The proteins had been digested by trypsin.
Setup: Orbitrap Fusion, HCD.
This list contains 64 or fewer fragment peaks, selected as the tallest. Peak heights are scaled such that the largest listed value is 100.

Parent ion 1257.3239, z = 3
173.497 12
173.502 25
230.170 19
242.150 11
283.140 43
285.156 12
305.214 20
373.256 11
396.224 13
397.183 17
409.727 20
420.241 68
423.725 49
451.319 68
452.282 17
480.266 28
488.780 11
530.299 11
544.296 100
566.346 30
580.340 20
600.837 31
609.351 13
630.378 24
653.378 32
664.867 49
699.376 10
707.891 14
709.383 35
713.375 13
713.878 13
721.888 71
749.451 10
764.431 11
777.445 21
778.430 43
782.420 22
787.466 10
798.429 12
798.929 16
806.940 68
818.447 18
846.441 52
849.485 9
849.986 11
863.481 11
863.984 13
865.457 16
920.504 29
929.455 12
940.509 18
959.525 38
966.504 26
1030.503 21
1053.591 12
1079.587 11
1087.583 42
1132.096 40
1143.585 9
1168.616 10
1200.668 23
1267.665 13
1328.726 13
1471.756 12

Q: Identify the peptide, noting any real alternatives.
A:
#1 [+304.2071]-FQEHLQLQNLGINPANIGFSTLTM[+15.9949]ESDK[+304.2071] 99%

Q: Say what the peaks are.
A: int. LQ at 242.150 | int. NPA at 283.140 | int. NLG at 285.156 | tag ion at 305.214 | int. INPA at 396.224 | int. NPAN at 397.183 | b4(2+) at 423.725 | y1 at 451.319 | b1 at 452.282 | b5(2+) at 480.266 | b6(2+) at 544.296 | y2 at 566.346 | b2 at 580.340 | b7(2+) at 600.837 | y3 at 653.378 | b8(2+) at 664.867 | b3 at 709.383 | b9-NH3(2+) at 713.375 | b9-NH3(2+) 13C at 713.878 | b9(2+) at 721.888 | b10(2+) at 778.430 | y4 at 782.420 | b11-NH3(2+) at 798.429 | b11-NH3(2+) 13C at 798.929 | b11(2+) at 806.940 | a4 at 818.447 | b4 at 846.441 | b12(2+) at 863.481 | b12(2+) 13C at 863.984 | y5-CH4SO at 865.457 | b13(2+) at 920.504 | y5 at 929.455 | b5 at 959.525 | y6-CH4SO at 966.504 | y6 at 1030.503 | y7-CH4SO at 1079.587 | b6 at 1087.583 | y7 at 1143.585 | b7 at 1200.668 | y9-CH4SO at 1267.665 | b8 at 1328.726 | y11-CH4SO at 1471.756

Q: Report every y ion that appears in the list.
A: y1, y2, y3, y4, y5, y6 and y7.

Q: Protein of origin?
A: Clathrin heavy chain 1 (Cltc, P11442), residues 9 to 36.